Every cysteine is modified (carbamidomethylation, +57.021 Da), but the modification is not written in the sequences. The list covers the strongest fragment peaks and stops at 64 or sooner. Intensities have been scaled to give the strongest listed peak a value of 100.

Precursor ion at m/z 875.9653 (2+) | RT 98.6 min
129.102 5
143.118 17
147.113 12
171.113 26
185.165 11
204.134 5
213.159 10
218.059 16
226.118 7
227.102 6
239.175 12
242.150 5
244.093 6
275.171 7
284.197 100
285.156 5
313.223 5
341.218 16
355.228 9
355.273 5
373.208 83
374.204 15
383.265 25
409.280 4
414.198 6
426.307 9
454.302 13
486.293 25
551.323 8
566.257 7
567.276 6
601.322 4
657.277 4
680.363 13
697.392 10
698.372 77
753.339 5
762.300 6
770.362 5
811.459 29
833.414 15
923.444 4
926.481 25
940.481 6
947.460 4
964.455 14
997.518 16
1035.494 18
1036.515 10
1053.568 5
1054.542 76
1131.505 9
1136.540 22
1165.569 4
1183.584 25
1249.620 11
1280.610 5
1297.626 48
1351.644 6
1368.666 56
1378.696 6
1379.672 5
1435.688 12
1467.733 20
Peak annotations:
* 147.113 = y1 +K
* 373.208 = y3 +PE
* 486.293 = y4 +L
* 601.322 = y5 +D
* 698.372 = y6 +P
* 811.459 = y7 +L
* 926.481 = y8 +D
* 997.518 = y9 +A
* 1054.542 = y10 +G
* 1183.584 = y11 +E
* 1297.626 = y12 +N
* 1368.666 = y13 +A
* 1467.733 = y14 +V
* 171.113 = b2 +GI
* 284.197 = b3 +I
* 383.265 = b4 +V
* 454.302 = b5 +A
* 697.392 = b7 +NE
* 940.481 = b10 +GAD
* 129.102 = y1-18
* 1165.569 = y11-18
* 1280.610 = y12-17
* 1351.644 = y13-17
* 551.323 = b6-17
* 680.363 = b7-17
* 923.444 = b10-17
* 143.118 = a2
* 355.273 = a4
* 426.307 = a5
* 185.165 = int IV-28
* 213.159 = int IV
* 227.102 = int PE
* 244.093 = int NE
* 285.156 = int VAN
* 414.198 = int VANE
Assignment: GIIVANEGADLPDLPEK
ID confidence: near certain, 99%
PTMs: none | Precursor mass error: +0.7 ppm | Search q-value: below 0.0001
Likely also present: GCVGELTAMGSWEVAGK [z=2] - y2 204.134, b2 218.059, y3 275.171, y8 833.414, y9 964.455, y10 1035.494, y11 1136.540, y12 1249.620, y14 1435.688

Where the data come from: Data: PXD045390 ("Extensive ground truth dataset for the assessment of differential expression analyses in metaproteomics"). Proteolysis: trypsin. Instrument and fragmentation method: Orbitrap Exploris 480, HCD.